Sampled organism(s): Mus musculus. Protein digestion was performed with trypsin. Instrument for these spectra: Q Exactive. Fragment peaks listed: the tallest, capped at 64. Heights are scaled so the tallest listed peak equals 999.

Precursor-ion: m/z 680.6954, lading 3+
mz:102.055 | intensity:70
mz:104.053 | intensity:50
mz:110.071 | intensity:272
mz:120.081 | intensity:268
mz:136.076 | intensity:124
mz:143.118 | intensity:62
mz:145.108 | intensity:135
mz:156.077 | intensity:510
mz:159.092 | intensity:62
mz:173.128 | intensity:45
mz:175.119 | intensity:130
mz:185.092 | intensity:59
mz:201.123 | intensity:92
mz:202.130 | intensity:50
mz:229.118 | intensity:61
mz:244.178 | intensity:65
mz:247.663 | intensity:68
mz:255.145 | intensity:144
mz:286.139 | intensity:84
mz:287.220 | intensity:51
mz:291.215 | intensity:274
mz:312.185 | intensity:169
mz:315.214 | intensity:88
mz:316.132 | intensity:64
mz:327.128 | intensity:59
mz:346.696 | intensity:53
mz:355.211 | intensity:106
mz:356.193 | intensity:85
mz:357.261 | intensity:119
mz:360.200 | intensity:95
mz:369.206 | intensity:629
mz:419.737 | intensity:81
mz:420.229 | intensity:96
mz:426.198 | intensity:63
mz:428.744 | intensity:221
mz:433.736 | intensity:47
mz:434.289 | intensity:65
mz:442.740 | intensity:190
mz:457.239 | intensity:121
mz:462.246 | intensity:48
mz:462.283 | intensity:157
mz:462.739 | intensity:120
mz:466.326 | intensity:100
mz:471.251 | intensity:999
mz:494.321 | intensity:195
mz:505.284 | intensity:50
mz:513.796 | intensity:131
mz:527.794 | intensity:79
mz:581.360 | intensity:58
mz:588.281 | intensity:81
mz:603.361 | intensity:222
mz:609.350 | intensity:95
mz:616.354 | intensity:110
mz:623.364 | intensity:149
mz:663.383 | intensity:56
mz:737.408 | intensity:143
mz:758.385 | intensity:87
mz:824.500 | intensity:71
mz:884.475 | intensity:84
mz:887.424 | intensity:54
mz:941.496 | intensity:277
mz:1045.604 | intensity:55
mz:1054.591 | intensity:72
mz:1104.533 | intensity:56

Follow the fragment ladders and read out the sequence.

The uncharged mass of the precursor at m/z 680.6954 (3+) is 2039.064 Da.

y ions: C-terminus first, starting mass water plus a proton (19.018):
y1 156.077: +137.059 = H
y2 255.145: +99.068 = V
y3 356.193: +101.048 = T
y4 457.239: +101.046 = T
y5 588.281: +131.042 = M
y7 758.385: +170.104 = a gap consistent with A + V, or G + L/I
y8 887.424: +129.039 = E
Remaining mass between the last y ion and MH+: 1152.65 = an unassigned stretch

b series | from N-terminus | start H+ (1.007):
b1 244.178: +243.171 = V with the terminal +144.10
b2 357.261: +113.083 = L/I
b3 494.321: +137.060 = H
b4 623.364: +129.043 = E
b5 737.408: +114.044 = N
b6 884.475: +147.067 = F
b7 941.496: +57.021 = G

Joining the ladders at b 941.496 and y 887.424: 212.16 = a gap consistent with L/I + V

Reading, N- to C-terminus: [iTRAQ4plex]-VLHENFG[212.16]E[170.104]MTTVH (unresolved stretches are given as masses). L stands for leucine or isoleucine, which have the same mass.

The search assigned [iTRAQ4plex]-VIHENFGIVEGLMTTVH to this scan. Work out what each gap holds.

IV weighs 212.152, for the gap of 212.16.
GL weighs 170.106, for the gap of 170.104.
Calculated mass 2039.063 Da; observed 2039.064 Da.

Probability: 99%
Ion assignments: [(102.055, "imm E"), (104.053, "imm M"), (110.071, "imm H"), (120.081, "imm F"), (145.108, "cleaved tag"), (156.077, "y1"), (173.128, "int TV-CO"), (201.123, "int TV"), (229.118, "int VE"), (244.178, "b1"), (247.663, "b3++"), (255.145, "y2"), (286.139, "int VEG"), (312.185, "b4++"), (356.193, "y3"), (357.261, "b2"), (360.200, "b5-H2O++"), (369.206, "b5++"), (433.736, "b6-H2O++"), (442.740, "b6++"), (457.239, "y4"), (462.246, "b7-H2O++"), (462.739, "b7-NH3++"), (466.326, "a3"), (471.251, "b7++"), (494.321, "b3"), (527.794, "b8++"), (588.281, "y5"), (623.364, "b4"), (737.408, "b5"), (758.385, "y7"), (884.475, "b6"), (887.424, "y8"), (941.496, "b7")]